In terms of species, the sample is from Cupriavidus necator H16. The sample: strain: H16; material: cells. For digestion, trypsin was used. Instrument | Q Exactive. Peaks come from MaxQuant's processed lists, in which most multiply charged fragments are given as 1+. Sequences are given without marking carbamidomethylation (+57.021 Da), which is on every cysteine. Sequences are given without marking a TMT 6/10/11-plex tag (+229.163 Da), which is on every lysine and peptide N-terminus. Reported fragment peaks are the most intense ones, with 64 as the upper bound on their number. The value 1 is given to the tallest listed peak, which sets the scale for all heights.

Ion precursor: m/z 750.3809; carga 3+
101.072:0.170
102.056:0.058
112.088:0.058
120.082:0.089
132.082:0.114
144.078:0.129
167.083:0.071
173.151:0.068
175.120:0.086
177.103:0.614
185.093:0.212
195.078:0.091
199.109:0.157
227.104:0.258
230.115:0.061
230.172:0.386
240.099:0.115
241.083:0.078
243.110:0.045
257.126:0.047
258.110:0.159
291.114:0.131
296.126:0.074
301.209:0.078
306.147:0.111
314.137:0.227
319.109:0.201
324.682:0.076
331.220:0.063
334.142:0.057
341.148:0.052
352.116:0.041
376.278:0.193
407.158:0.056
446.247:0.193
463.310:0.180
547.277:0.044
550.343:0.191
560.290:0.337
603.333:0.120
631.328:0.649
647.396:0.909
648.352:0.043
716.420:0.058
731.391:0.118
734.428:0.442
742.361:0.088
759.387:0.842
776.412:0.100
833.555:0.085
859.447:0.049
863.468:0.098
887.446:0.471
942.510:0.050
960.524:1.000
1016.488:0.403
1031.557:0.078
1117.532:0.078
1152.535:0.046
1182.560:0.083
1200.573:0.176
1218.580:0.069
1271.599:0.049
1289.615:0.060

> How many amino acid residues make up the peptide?
Number of residues: 17.

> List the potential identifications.
TDNAQQETTAPESPSSK
How sure: confident, 99%

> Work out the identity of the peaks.
mz,ion
960.524,y7
647.396,y4
759.387,b5
631.328,b4
887.446,b6
734.428,y5
1016.488,b7
230.172,tag ion
560.290,b3
227.104,int PE
314.137,int PES
185.093,int SP
376.278,y1
446.247,b2
550.343,y3
463.310,y2
1200.573,b9-H2O
101.072,imm Q
258.110,int QE
199.109,int PE-CO
603.333,a4
731.391,a5
240.099,int QE-H2O
863.468,y6
742.361,b5-NH3
1117.532,b8
1031.557,y8
296.126,int PES-H2O
167.083,int SP-H2O
1218.580,b9
331.220,b1
230.115,int QE-CO
1289.615,b10
716.420,y5-H2O
102.056,imm E
942.510,y7-H2O
859.447,a6
257.126,int QQ

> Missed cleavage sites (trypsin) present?
It has none.

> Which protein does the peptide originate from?
Transcription termination/antitermination protein NusG (nusG, Q0K601), residues 2 to 18.

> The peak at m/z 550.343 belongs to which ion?
That peak, m/z 550.343, is y3: the last 3 residues (SSK), charge 1+.